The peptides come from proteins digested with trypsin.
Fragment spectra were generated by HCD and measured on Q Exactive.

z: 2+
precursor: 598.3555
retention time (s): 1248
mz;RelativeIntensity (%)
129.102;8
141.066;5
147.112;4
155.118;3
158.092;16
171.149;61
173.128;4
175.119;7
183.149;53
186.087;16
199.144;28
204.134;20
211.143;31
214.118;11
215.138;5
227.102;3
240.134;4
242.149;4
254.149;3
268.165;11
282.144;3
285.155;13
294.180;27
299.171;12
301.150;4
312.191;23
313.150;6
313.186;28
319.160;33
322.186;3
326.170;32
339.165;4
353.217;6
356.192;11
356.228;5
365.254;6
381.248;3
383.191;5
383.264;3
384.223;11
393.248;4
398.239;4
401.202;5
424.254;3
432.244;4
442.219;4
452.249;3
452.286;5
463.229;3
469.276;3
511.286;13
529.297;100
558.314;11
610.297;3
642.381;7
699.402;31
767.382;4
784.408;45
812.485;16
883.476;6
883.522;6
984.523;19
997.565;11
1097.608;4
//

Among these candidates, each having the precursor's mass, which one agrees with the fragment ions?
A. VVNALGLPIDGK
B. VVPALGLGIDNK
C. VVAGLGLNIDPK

VVNALGLPIDGK, listed as A.

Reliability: 0.99
Annotation:
147.112	y1
204.134	y2
319.160	y3
432.244	y4
529.297	y5
642.381	y6
699.402	y7
812.485	y8
883.522	y9
997.565	y10
199.144	b2
313.186	b3
384.223	b4
129.102	y1-H2O
301.150	y3-H2O
511.286	y5-H2O
171.149	a2
356.228	a4
158.092	int NA-CO
183.149	int LP-CO
186.087	int NA
211.143	int LP
214.118	int VN
242.149	int ALG
268.165	int GLP
285.155	int VNA
299.171	int NAL
326.170	int PID
356.192	int NALG
381.248	int LGLP
383.191	int PIDG
398.239	int VNAL